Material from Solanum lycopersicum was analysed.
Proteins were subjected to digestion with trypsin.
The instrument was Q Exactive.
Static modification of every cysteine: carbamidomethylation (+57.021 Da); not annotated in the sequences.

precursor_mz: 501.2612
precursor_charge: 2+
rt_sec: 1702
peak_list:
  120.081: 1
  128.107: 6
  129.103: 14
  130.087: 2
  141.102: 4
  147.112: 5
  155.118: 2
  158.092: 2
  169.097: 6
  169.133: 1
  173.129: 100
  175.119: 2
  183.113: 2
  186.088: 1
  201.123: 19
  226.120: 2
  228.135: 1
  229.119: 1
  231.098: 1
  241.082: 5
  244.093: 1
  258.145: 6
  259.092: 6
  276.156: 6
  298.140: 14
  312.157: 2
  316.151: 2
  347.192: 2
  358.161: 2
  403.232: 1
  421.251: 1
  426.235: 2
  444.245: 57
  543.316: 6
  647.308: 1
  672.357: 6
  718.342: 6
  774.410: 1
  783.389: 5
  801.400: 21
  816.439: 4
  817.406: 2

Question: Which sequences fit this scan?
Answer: TVEEVPAEK
Confidence: near certain, 99%
Close rivals: none

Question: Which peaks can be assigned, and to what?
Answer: 129.103: y1-H2O, 130.087: y1-NH3, 141.102: int. PA-CO, 147.112: y1, 169.097: int. PA, 173.129: a2, 183.113: b2-H2O, 201.123: b2, 229.119: int. VE, 231.098: int. EE-CO, 241.082: int. EE-H2O, 258.145: y2-H2O, 259.092: int. EE, 276.156: y2, 298.140: int. PAE, 312.157: b3-H2O, 347.192: y3, 358.161: int. VEE, 426.235: y4-H2O, 444.245: y4, 543.316: y5, 672.357: y6, 783.389: y7-H2O, 801.400: y7

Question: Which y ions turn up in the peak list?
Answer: y1, y2, y3, y4, y5, y6 and y7.

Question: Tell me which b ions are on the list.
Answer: b2.

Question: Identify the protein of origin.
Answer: Histone H2B (A0A3Q7H022), residues 108 to 116.

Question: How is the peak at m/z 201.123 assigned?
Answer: m/z 201.123 is labelled b2, which refers to the first 2 residues (TV), charge 1+.